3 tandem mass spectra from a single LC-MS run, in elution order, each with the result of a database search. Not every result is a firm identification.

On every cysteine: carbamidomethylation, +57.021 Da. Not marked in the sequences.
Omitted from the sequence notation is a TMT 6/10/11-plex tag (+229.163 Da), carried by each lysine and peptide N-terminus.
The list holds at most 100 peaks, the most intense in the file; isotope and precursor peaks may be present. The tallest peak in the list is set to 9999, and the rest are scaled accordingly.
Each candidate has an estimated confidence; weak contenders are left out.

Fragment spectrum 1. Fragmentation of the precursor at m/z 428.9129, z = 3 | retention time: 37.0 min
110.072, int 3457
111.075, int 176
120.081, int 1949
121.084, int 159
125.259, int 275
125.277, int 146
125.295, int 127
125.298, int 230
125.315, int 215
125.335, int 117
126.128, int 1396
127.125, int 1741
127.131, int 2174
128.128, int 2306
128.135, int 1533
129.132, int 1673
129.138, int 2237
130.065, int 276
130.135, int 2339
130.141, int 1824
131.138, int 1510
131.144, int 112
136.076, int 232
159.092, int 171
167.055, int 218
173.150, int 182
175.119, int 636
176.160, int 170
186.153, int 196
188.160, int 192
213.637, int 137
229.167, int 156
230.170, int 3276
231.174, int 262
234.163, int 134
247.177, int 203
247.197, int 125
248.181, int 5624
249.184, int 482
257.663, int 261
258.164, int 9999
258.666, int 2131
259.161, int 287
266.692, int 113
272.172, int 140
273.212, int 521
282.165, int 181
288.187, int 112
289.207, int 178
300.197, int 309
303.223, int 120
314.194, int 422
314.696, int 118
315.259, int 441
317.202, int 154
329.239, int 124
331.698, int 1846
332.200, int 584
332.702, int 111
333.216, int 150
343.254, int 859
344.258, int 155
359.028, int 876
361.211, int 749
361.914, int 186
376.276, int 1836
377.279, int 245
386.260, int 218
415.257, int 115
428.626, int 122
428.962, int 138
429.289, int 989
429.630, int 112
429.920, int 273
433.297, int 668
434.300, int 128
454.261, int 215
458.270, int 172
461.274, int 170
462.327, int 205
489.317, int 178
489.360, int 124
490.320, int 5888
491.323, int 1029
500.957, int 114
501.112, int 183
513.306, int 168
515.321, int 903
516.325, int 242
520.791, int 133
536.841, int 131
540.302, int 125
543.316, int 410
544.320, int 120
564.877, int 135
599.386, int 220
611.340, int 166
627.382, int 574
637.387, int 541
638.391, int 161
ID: none found
Observed mass: 1283.717 Da

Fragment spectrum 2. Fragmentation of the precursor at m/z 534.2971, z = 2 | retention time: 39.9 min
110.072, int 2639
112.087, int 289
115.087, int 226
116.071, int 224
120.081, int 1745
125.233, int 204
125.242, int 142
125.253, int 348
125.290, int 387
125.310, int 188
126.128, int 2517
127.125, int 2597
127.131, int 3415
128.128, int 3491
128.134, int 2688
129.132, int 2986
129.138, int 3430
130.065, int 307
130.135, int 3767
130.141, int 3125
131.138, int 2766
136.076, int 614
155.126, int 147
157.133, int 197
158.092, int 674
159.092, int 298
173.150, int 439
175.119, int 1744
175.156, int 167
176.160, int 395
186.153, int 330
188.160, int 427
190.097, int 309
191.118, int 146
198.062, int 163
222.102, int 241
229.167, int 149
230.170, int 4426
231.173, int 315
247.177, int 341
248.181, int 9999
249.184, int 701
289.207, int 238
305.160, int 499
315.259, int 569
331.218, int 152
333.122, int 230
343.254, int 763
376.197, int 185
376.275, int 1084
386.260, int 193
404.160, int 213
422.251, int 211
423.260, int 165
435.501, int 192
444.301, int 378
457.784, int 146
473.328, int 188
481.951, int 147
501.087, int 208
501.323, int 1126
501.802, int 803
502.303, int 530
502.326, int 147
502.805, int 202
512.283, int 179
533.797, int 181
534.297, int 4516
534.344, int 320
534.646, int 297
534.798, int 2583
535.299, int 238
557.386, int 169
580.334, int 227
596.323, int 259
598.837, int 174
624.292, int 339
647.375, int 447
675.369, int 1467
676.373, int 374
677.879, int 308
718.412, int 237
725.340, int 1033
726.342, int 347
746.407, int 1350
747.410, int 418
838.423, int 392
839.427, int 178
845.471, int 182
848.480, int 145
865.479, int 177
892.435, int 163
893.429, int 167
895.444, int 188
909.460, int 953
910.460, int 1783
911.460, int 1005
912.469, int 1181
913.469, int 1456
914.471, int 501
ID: GLGSMAFR (45%)
Observed mass: 1066.580 Da
Ion assignments: immonium R-NH3 112.087; immonium F 120.081; reporter 126.128; reporter 127.125; reporter 127.131; reporter 128.128; reporter 128.134; reporter 129.132; reporter 129.138; reporter 130.135; reporter 130.141; reporter 131.138; y1-NH3 158.092; y1 175.119; cleaved tag 230.170; cleaved tag isotope 231.173; y2-NH3 305.160; y3-NH3 376.197; p²⁺ 534.297; p²⁺ isotope 534.798; p²⁺ 2nd isotope 535.299; a5 647.375; b5 675.369; b5 isotope 676.373; a6 718.412; b6 746.407; b6 isotope 747.410

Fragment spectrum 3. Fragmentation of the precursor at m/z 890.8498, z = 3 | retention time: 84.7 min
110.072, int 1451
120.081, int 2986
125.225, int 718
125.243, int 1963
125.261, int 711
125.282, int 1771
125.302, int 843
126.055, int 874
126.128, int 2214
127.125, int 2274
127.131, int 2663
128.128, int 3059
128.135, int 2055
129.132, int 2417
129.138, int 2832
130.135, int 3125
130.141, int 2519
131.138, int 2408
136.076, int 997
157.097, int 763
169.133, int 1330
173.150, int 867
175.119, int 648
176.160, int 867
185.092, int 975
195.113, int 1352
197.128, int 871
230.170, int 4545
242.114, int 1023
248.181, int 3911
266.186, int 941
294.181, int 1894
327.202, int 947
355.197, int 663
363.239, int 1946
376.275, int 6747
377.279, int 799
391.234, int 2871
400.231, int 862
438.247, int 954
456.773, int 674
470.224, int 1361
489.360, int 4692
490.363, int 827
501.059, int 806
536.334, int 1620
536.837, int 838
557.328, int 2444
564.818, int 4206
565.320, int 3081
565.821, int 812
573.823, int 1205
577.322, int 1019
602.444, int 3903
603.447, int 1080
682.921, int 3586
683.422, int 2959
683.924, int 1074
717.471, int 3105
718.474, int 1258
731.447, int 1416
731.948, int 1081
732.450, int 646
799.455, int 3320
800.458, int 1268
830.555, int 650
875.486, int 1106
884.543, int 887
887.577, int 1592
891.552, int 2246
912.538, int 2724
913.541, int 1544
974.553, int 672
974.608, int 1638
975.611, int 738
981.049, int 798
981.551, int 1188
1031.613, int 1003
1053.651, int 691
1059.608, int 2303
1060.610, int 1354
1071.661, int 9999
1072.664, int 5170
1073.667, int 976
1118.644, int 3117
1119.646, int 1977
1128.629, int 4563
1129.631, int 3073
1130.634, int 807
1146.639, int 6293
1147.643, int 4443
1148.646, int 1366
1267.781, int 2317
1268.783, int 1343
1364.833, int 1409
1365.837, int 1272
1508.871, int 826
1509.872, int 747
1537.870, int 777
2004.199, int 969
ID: unassigned
Observed mass: 2669.528 Da

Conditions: Derived from Gadus morhua. Juvenile male Atlantic cod were injected with the Ppar agonists WY-14,643 or GW501516 at low and high dose, or with solvent control. Liver proteomics with TMT 10-plex labelling was used to study effects on lipid metabolism. Liver lysed in urea, trypsin digested, TMT 10-plex labelled, high-pH reversed-phase fractionated into 8 fractions, 2-hour nano-LC gradient, Q Exactive HF. Experimental condition: material: liver. The protease here was trypsin. Tandem mass spectra were obtained by HCD.